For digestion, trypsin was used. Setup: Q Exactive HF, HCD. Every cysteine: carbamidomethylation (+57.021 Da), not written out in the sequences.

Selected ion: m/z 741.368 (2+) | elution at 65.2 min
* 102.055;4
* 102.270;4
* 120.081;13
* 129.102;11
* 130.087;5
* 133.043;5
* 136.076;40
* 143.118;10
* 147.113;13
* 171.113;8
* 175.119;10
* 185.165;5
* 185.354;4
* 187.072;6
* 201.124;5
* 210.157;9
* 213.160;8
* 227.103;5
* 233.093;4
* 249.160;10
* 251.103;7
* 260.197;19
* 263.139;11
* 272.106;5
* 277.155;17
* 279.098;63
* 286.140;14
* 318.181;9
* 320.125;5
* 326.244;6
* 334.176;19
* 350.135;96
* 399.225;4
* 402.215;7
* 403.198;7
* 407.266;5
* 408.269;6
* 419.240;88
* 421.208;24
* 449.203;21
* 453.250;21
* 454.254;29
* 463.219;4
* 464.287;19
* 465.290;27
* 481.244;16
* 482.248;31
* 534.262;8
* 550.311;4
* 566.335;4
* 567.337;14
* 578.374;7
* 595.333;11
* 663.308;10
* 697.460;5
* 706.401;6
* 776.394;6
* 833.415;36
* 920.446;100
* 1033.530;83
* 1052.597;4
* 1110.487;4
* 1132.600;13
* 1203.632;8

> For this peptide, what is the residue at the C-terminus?
Arginine, symbol R.

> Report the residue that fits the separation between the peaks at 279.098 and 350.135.
A residue mass of 71.037, that of alanine (A), matches the observed gap of 71.037.

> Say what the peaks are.
175.119 → y1 +R
419.240 → y3 +PF
534.262 → y4 +D
663.308 → y5 +E
776.394 → y6 +I
833.415 → y7 +G
920.446 → y8 +S
1033.530 → y9 +I
1132.600 → y10 +V
1203.632 → y11 +A
279.098 → b2 +YD
350.135 → b3 +A
449.203 → b4 +V
402.215 → y3-NH3
251.103 → a2
421.208 → a4
143.118 → int. AV-CO
171.113 → int. AV
185.165 → int. VI-CO
187.072 → int. DA
201.124 → int. IS
213.160 → int. VI
286.140 → int. DAV
399.225 → int. DAVI
102.055 → immonium E
120.081 → immonium F
136.076 → immonium Y

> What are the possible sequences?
{"YDAVISGIEDPFR": "high, 99%"}